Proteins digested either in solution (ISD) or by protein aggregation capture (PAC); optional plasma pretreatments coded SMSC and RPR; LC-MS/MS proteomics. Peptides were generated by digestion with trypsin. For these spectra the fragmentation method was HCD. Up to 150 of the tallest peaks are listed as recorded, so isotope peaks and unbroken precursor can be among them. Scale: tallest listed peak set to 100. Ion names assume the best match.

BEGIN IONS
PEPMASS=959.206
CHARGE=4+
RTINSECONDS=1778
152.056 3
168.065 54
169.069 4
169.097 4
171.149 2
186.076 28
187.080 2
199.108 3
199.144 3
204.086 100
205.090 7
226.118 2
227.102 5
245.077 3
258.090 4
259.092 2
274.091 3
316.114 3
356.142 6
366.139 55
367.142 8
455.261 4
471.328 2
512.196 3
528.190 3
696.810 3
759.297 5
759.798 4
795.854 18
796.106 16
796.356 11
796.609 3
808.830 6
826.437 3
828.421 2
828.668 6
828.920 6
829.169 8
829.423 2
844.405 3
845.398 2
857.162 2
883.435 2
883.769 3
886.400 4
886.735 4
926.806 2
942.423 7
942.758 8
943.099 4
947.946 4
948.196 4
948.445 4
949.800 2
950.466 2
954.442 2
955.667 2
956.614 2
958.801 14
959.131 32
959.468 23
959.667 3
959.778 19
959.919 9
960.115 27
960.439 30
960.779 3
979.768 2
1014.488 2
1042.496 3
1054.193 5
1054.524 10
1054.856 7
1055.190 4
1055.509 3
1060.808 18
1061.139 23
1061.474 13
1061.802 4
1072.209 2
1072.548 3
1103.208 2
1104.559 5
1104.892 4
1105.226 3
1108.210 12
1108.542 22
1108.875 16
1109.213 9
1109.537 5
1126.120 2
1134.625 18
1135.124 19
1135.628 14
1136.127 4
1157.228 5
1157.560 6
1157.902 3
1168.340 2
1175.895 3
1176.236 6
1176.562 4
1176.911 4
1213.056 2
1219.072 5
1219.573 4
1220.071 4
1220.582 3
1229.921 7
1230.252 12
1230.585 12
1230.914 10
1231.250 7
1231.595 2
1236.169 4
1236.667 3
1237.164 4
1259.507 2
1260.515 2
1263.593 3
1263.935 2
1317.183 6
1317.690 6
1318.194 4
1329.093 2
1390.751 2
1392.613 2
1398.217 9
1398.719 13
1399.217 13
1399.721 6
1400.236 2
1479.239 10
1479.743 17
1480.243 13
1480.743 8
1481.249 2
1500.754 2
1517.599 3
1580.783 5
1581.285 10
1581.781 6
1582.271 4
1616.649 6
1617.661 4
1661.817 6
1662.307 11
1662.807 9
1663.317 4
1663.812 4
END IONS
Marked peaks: nothing assigned
Candidate peptides: no peptide assigned
Precursor neutral mass: 3832.795 Da